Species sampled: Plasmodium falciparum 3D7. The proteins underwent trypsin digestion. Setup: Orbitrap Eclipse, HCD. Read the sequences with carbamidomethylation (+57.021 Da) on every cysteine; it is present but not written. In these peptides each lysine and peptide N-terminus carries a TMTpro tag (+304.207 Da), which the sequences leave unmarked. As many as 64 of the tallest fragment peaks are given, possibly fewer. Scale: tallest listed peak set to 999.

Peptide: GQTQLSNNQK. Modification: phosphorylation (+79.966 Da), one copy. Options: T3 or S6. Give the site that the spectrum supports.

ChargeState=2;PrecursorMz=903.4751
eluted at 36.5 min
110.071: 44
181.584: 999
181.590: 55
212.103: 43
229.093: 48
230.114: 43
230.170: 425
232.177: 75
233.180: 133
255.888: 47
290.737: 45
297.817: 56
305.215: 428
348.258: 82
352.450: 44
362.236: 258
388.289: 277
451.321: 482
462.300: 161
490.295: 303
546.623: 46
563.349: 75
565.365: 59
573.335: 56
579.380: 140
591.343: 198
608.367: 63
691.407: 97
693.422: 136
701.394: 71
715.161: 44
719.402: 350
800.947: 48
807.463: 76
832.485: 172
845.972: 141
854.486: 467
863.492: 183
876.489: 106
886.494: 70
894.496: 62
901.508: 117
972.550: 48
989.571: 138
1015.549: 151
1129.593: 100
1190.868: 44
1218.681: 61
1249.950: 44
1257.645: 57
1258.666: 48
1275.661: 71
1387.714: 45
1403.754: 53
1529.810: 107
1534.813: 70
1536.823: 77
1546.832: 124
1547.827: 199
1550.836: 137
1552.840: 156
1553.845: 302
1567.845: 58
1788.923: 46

The assignment to S6 agrees with b(3) at 591.343, b(4) at 719.402 and b(5) at 832.485, while the assignment to T3 does not. Site: S6. Peptide: GQTQLS(ph)NNQK.

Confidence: firm, 99%
Peak annotations: 212.10 [int(QT-H2O)], 229.09 [int(NN)], 230.11 [int(QT)], 305.22 [intact tag], 362.24 [b(1)], 451.32 [y(1)], 462.30 [a(2)], 490.30 [b(2)], 563.35 [a(3)], 573.34 [b(3)-H2O], 579.38 [y(2)], 591.34 [b(3)], 691.41 [a(4)], 693.42 [y(3)], 701.39 [b(4)-H2O], 719.40 [b(4)], 807.46 [y(4)], 832.49 [b(5)], 854.49 [precursor-H3PO4²⁺], 876.49 [y(5)-H3PO4], 901.51 [b(6)-H3PO4], 989.57 [y(6)-H3PO4], 1015.55 [b(7)-H3PO4], 1129.59 [b(8)-H3PO4], 1218.68 [y(8)-H3PO4], 1257.65 [b(9)-H3PO4]